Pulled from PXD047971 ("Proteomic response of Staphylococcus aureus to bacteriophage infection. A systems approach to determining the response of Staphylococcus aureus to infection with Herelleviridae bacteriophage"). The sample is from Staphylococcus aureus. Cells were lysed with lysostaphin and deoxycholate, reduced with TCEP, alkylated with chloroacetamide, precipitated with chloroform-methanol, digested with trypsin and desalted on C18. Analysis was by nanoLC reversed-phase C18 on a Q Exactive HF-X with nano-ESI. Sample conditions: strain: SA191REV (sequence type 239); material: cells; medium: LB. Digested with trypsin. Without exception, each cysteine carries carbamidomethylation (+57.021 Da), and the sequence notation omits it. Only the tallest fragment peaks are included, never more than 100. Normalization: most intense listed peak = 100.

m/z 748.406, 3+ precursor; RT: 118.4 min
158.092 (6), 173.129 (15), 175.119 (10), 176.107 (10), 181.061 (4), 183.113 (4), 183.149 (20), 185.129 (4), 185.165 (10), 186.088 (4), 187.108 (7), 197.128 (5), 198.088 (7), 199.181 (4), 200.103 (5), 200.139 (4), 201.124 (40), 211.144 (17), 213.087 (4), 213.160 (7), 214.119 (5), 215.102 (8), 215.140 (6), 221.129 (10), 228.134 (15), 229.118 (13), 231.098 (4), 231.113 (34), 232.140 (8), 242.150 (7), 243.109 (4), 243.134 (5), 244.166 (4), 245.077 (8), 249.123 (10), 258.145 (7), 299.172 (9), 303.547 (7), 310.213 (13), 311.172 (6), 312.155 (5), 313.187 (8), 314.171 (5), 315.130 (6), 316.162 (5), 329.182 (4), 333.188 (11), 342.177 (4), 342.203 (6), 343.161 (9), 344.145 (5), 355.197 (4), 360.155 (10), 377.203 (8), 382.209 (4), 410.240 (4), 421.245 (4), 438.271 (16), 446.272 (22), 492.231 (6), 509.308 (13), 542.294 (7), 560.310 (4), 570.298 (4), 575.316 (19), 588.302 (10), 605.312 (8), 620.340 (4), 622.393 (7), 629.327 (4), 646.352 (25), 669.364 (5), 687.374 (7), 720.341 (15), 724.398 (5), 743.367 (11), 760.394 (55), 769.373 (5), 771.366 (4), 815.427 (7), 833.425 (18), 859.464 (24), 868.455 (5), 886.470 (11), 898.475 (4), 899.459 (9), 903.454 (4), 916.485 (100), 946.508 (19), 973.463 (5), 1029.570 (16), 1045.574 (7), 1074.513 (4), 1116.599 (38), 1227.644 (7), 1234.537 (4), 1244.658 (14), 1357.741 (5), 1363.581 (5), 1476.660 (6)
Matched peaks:
158.092 y1-NH3
173.129 SL-CO internal
175.119 y1
183.113 SL-H2O internal
183.149 PI-CO internal
185.129 AL internal
185.165 IV-CO internal
186.088 NA internal
197.128 LT-H2O internal
200.103 QA internal
200.139 VQ-CO internal
201.124 SL internal
211.144 PI internal
213.087 TE-H2O internal
213.160 IV internal
214.119 VN internal
215.140 LT internal
221.129 a2
228.134 VQ internal
231.098 TE internal
231.113 b2-H2O
232.140 y2
242.150 LQ internal
243.134 EL internal
249.123 b2
258.145 SLG internal
299.172 VQA internal
310.213 PIV internal
311.172 LQS-H2O internal
313.187 QAL internal
314.171 AEL internal
315.130 NAE internal
316.162 y3-NH3
329.182 LQS internal
333.188 y3
342.177 GVNA internal
360.155 b3-H2O
438.271 PIVQ internal
446.272 y4
509.308 PIVQA internal
560.310 a5
570.298 b5-H2O
575.316 y5
588.302 b5
622.393 PIVQAL internal
629.327 y6-NH3
646.352 y6
669.364 b6-H2O
687.374 b6
743.367 y7-NH3
760.394 y7
815.427 b7
859.464 y8
868.455 b8-H2O
886.470 b8
898.475 y9-H2O
899.459 y9-NH3
916.485 y9
1029.570 y10
1116.599 y11
1227.644 y12-NH3
1244.658 y12
1357.741 y13
Best match: FTEPIVQALQSLGVNAELTGR
Est. probability: 99%
Elemental formula: C99H163N27O32
Calculated mass: 2242.1957 Da
Matched intensity: 76%
Protein: Lipoate--protein ligase 1 (SAV1028, A0A0H3JR16)
Protein's organism: Staphylococcus aureus
Order taken from the database: F1-T2, E3-I5